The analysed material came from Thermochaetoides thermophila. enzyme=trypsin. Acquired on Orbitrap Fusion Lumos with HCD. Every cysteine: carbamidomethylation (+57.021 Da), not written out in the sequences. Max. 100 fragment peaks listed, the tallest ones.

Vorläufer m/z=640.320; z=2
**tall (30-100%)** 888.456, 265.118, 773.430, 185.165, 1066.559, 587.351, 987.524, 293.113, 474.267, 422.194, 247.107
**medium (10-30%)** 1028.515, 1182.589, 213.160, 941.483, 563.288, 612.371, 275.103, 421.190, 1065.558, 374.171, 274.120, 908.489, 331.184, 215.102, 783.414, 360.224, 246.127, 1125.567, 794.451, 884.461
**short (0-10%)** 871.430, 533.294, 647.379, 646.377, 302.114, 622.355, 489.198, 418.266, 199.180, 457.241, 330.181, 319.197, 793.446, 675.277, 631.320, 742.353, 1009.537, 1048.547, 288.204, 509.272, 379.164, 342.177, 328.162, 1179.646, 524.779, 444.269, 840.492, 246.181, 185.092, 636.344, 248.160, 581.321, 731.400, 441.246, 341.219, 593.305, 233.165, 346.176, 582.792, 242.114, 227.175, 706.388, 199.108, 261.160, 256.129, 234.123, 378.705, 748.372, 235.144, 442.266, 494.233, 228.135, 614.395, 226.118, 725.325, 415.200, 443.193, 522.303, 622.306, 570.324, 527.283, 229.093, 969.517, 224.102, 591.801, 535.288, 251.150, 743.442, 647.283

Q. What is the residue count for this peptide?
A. Residue count: 10.

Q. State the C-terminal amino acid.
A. That is lysine (K).

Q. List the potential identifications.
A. EYVDWLNNVK [almost certain]

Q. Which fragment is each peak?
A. y2 (246.181); a2 (265.118); b2-H2O (275.103); b2 (293.113); int(NNV) (328.162); int(LNN) (342.177); y3 (360.224); b3-H2O (374.171); y6-NH3²⁺ (378.705); int(DWL) (415.200); int(LNNV) (441.246); y4-NH3 (457.241); y4 (474.267); b4-H2O (489.198); y5-NH3 (570.324); y5 (587.351); prec-H2O²⁺ (631.320); b5-H2O (675.277); y6 (773.430); y7-NH3 (871.430); y7 (888.456); y8-H2O (969.517); y8 (987.524)
Probable co-eluting peptide: VLGTNFIDVATK/2 at m/z 639.36, with b2 (213.160); y2 (248.160); y3 (319.197); y4 (418.266); y5 (533.294); y6 (646.377); y7 (793.446); y10 (1065.558)